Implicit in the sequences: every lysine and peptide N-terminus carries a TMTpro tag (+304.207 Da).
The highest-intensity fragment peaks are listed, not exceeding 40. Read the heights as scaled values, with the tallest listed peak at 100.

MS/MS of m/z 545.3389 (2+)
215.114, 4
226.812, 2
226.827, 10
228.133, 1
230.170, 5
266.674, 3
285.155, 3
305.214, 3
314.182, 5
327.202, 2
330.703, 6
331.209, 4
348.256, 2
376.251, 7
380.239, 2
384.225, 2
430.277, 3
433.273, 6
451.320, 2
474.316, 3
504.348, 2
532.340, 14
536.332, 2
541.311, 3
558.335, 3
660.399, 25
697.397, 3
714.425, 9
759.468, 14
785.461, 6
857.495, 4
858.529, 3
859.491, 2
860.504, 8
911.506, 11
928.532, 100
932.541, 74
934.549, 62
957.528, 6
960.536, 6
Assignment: AGVQVVGR, 0.99
Molecular formula: C41[13C]7H85N13[15N]2O13 | From protein: ABC-type Fe3+-siderophores transport systems (fecB, Q6MKK3) | Location: 38-45 | Organism: Bdellovibrio bacteriovorus | Observed mass: 1088.663 Da
Ion assignments: y2-NH3 = 215.114 | int GVQ = 285.155 | whole tag = 305.214 | y3-NH3 = 314.182 | int VQV = 327.202 | y3 = 331.209 | a1 = 348.256 | b1 = 376.251 | int GVQV = 384.225 | y4 = 430.277 | b2 = 433.273 | a3 = 504.348 | b3 = 532.340 | prec-H2O(2+) = 536.332 | y5-NH3 = 541.311 | y5 = 558.335 | b4 = 660.399 | y7-NH3 = 697.397 | y7 = 714.425 | b5 = 759.468 | b6 = 858.529

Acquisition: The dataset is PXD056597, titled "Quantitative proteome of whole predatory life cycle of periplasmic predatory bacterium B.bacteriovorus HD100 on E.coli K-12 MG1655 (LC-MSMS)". The sample was prepared from Bdellovibrio bacteriovorus HD100. The digest was prepared with trypsin. These spectra were measured on Orbitrap Fusion Lumos.